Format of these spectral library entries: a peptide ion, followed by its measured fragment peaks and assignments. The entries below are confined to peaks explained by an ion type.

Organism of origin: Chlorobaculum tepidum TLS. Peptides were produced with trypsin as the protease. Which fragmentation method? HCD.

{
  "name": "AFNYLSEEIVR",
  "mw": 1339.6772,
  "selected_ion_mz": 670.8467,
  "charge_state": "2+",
  "peaks": [[183.114, 6, "int LS-H2O"], [191.118, 47, "a2"], [201.123, 57, "int LS"], [219.113, 23, "b2"], [225.124, 5, "int EI-H2O"], [243.133, 5, "int EI"], [250.119, 25, "int NY-CO"], [262.118, 10, "int FN"], [274.188, 6, "y2"], [278.114, 14, "int NY"], [305.163, 6, "a3"], [333.156, 30, "b3"], [346.125, 7, "int SEE"], [387.272, 9, "y3"], [391.199, 9, "int NYL"], [425.182, 7, "int FNY"], [516.314, 20, "y4"], [645.357, 17, "y5"], [732.389, 100, "y6"], [845.473, 92, "y7"], [1008.536, 39, "y8"], [1105.552, 8, "y9-NH3"], [1122.579, 37, "y9"]]
}
How sure: 99%

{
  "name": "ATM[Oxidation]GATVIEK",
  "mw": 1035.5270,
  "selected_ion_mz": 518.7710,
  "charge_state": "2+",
  "peaks": [[258.145, 18, "y2-H2O"], [276.155, 16, "y2"], [389.240, 23, "y3"], [400.730, 22, "y8-CH4SO^2"], [432.729, 10, "y8^2"], [483.251, 18, "y9^2"], [486.772, 14, "p-CH4SO^2"], [589.356, 25, "y5"], [660.397, 15, "y6"], [717.415, 100, "y7"], [761.397, 50, "b8"], [800.451, 18, "y8-CH4SO"], [864.446, 39, "y8"]]
}
How sure: 99%

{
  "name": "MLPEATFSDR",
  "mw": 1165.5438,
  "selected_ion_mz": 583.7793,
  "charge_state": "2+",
  "peaks": [[199.108, 31, "int PE-CO"], [217.137, 61, "a2"], [227.103, 36, "int PE"], [245.132, 9, "b2"], [298.140, 14, "int PEA"], [360.152, 2, "y3-NH3"], [377.179, 6, "y3"], [399.188, 3, "int PEAT"], [452.712, 10, "y8-H2O^2"], [461.717, 73, "y8^2"], [507.219, 2, "y4-NH3"], [518.260, 3, "y9^2"], [524.247, 11, "y4"], [625.294, 24, "y5"], [678.320, 3, "y6-H2O"], [696.331, 89, "y6"], [807.363, 7, "y7-H2O"], [825.373, 53, "y7"], [904.414, 4, "y8-H2O"], [905.403, 2, "y8-NH3"], [922.426, 100, "y8"], [1035.513, 3, "y9"]]
}
How sure: 99%

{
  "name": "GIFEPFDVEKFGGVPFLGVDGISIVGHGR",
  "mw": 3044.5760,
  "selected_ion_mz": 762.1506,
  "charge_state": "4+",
  "peaks": [[201.123, 12, "int IS"], [217.133, 71, "int PF-CO"], [232.140, 10, "y2"], [245.128, 54, "int PF"], [249.123, 38, "int FE-CO"], [277.118, 39, "int FE"], [318.181, 25, "b3"], [358.213, 15, "int PFL"], [360.155, 36, "int PFD"], [361.184, 9, "int FGGV"], [369.199, 16, "y3"], [415.234, 16, "int PFLG"], [426.221, 48, "y4"], [448.260, 9, "y9^2"], [459.222, 16, "int PFDV"], [505.771, 16, "y10^2"], [514.302, 8, "int PFLGV"], [525.288, 55, "y5"], [583.816, 11, "y12^2"], [584.318, 13, "y12^2+i"], [588.265, 12, "int PFDVE"], [629.330, 16, "int PFLGVD"], [638.373, 29, "y6"], [640.362, 15, "y13^2"], [716.360, 8, "int PFDVEK"], [725.405, 97, "y7"], [838.490, 22, "y8"], [895.509, 92, "y9"], [1010.537, 88, "y10"], [1109.604, 24, "y11"], [1166.627, 100, "y12"], [1279.708, 25, "y13"], [1426.782, 12, "y14"], [1523.828, 30, "y15"]]
}
How sure: 99%

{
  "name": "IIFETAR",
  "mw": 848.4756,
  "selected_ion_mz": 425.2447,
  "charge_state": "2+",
  "peaks": [[199.180, 60, "a2"], [227.175, 7, "b2"], [330.177, 5, "y3-NH3"], [347.203, 19, "y3"], [378.164, 4, "int FET"], [476.246, 15, "y4"], [623.314, 100, "y5"], [736.398, 17, "y6"]]
}
How sure: 95%

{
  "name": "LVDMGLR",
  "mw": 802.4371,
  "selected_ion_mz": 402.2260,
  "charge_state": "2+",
  "peaks": [[185.165, 84, "a2"], [189.070, 2, "int MG"], [213.160, 9, "b2"], [215.103, 2, "int VD"], [219.080, 5, "int DM-CO"], [247.075, 6, "int DM"], [271.177, 6, "y2-NH3"], [288.203, 4, "y2"], [304.097, 19, "int DMG"], [328.198, 12, "y3-NH3"], [345.225, 12, "y3"], [458.257, 2, "y4-H2O"], [459.239, 8, "y4-NH3"], [476.265, 75, "y4"], [573.280, 4, "y5-H2O"], [574.265, 7, "y5-NH3"], [591.292, 100, "y5"], [690.361, 25, "y6"]]
}
How sure: 99%